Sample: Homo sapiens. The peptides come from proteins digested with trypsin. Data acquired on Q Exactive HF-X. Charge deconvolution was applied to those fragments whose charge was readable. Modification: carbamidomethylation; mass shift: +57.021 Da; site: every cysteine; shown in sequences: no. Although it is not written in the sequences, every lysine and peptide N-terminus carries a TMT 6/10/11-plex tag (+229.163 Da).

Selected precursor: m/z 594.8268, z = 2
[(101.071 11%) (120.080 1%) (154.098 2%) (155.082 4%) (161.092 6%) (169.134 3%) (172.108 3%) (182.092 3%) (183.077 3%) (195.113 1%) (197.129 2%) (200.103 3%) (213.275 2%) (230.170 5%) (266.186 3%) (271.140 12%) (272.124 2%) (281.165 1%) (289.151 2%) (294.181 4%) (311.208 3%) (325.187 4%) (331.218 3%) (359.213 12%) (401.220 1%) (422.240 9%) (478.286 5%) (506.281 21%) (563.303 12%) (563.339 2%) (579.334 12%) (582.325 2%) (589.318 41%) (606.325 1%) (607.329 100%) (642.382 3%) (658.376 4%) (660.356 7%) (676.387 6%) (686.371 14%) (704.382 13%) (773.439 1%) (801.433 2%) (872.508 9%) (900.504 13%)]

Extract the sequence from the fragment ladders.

Precursor (2+) at m/z 594.8268: neutral mass 1187.639 Da.

The y series goes from the C-terminus, and its starting value is water plus a proton (19.018):
y2 161.092: +142.074 = a mass that would fit A + A
y3 289.151: +128.059 = Q
y? 582.325: +293.174 = a gap that could be H + R
The whole peptide (MH+) lies 606.32 above the last y ion, matching a stretch of undetermined residues

b series, N-terminal end first, starting from the mass of a proton (1.007):
b1 359.213: +358.206 = E with the terminal +229.16
b2 506.281: +147.068 = F
b3 607.329: +101.048 = T
b4 704.382: +97.053 = P
b5 801.433: +97.051 = P
b6 900.504: +99.071 = V
What remains between the final b ion and the whole peptide (MH+, less water)? 270.13 = a gap that could be N + R

Result: EFTPPVQ[142.074 Da], incomplete where a mass is shown.

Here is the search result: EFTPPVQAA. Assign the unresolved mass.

Gap 142.074 -> AA (142.074)
The peptide's calculated mass is 1187.639 Da.

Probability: 99%
Ion assignments: 101.071 imm Q | 120.080 imm F | 161.092 y2 | 169.134 PV-CO internal | 172.108 QA-CO internal | 195.113 PP internal | 197.129 PV internal | 200.103 QA internal | 230.170 intact tag | 271.140 y3-H2O | 272.124 y3-NH3 | 289.151 y3 | 294.181 PPV internal | 325.187 PVQ internal | 331.218 a1 | 359.213 b1 | 422.240 PPVQ internal | 478.286 a2 | 506.281 b2 | 579.334 a3 | 582.325 y6 | 589.318 b3-H2O | 607.329 b3 | 676.387 a4 | 686.371 b4-H2O | 704.382 b4 | 773.439 a5 | 801.433 b5 | 872.508 a6 | 900.504 b6